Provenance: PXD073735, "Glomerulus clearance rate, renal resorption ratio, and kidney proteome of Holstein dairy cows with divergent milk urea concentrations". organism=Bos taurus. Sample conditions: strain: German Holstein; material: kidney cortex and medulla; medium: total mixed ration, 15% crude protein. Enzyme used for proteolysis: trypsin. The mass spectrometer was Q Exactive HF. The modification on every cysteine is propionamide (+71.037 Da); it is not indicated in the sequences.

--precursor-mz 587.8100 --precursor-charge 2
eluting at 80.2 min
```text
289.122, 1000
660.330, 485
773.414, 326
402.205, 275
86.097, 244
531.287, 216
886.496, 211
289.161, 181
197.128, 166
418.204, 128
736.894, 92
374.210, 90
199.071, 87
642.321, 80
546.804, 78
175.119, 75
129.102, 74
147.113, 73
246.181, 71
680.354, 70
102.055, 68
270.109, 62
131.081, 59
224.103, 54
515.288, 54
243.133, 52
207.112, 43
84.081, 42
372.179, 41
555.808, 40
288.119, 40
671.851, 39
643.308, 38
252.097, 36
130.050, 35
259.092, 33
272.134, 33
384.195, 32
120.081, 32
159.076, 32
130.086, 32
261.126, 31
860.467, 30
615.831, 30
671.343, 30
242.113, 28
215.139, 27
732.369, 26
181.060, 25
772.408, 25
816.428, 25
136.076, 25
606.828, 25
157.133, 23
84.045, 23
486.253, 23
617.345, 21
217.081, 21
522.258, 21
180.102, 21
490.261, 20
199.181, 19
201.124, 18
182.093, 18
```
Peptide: (fo)-LM(ox)LLELENR (0.90)
Mods: formylation on the N-terminus and oxidation on M2
Elemental formula: C50H87N13O17S
Calculated monoisotopic mass: 1173.6064 Da
Mass error: -0.8 ppm
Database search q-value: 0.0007
Protein match: Adenylate kinase 4, mitochondrial (AK4, Q0VCP1)
Protein positions: 72-80
Taxon: Bos taurus
Residues whose order the peaks leave open: L1-M2
Assignments:
| m/z | ion |
|---|---|
| 289.12 | b2+ |
| 660.33 | y5+ |
| 773.41 | y6+ |
| 402.21 | b3+ |
| 86.10 | immonium L/I |
| 531.29 | y4+ |
| 886.50 | y7+ |
| 289.16 | y2+ |
| 418.20 | y3+ |
| 374.21 | a3+ |
| 642.32 | y5-H2O+ |
| 175.12 | y1+ |
| 102.06 | immonium E |
| 515.29 | b4+ |
| 243.13 | int LE |
| 372.18 | int ELE |
| 555.81 | precursor-CH4SO++ |
| 643.31 | y5-NH3+ |
| 272.13 | y2-NH3+ |
| 384.20 | b3-H2O+ |
| 261.13 | a2+ |
| 215.14 | int LE-CO |
| 84.05 | immonium E-H2O |